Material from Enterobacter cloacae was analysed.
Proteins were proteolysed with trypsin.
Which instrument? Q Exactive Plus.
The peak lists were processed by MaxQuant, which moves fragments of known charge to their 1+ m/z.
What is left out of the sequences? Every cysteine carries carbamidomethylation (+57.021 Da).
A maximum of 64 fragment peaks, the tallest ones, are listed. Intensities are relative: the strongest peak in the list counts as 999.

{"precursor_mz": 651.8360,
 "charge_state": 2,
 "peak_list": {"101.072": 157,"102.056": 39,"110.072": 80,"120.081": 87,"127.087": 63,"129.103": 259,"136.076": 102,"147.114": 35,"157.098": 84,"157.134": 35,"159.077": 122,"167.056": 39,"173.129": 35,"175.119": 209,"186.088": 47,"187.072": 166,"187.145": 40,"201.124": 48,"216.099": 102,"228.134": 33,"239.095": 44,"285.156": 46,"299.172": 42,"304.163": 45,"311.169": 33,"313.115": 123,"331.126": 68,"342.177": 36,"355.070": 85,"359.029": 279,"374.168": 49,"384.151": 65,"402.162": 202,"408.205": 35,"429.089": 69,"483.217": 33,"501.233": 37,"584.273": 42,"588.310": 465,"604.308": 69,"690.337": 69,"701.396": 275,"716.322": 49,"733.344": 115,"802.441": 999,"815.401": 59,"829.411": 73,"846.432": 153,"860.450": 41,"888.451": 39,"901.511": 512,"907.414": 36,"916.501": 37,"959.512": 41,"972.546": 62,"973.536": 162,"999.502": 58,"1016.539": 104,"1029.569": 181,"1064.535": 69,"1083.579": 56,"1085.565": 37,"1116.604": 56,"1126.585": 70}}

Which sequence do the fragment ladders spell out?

The precursor, m/z 651.8360 with charge state 2+, has neutral mass 1301.657 Da.

Reading the y ions from the C-terminus, with water plus a proton (19.018) as the start:
y1 175.119: +156.101 = R
y2 304.163: +129.044 = E
y? 588.310: +284.147 = maybe F + H, or Q + R; order not shown
y? 701.396: +113.086 = L/I
y? 802.441: +101.045 = T
y? 901.511: +99.070 = V
y? 972.546: +71.035 = A
y? 1029.569: +57.023 = G
y? 1116.604: +87.035 = S
From: last y ion; to: whole peptide (MH+); difference: 186.06 = maybe W, or A + D, or E + G; order not shown

From a start of one proton (1.007), the b ions read from the N-terminal end:
b? 187.072: +186.065 = maybe W, or A + D, or E + G; order not shown
b? 331.126: +144.054 = maybe G + S; order not shown
b? 402.162: +71.036 = A
b? 501.233: +99.071 = V

So far the sequence reads [186.065]SGAVTL[284.147]ER, with masses in place of the unread parts. L = Leu or Ile.

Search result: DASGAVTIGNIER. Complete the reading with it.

Gap 186.065 -> DA (186.064)
Gap 284.147 -> GNI (284.148)
Whole peptide: calculated 1301.658 Da, measured 1301.657.

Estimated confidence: secure
Ions assigned:
102.06 imm. E
159.08 a2
173.13 internal VT-CO
175.12 y1
187.07 b2
201.12 internal VT
216.10 internal ASG
228.13 internal NI
285.16 internal IGN
304.16 y2
313.12 b4-H2O
331.13 b4
374.17 a5
384.15 b5-H2O
402.16 b5
483.22 b6-H2O
501.23 b6
584.27 b7-H2O
588.31 y5
701.40 y6
802.44 y7
901.51 y8
972.55 y9
1029.57 y10
1116.60 y11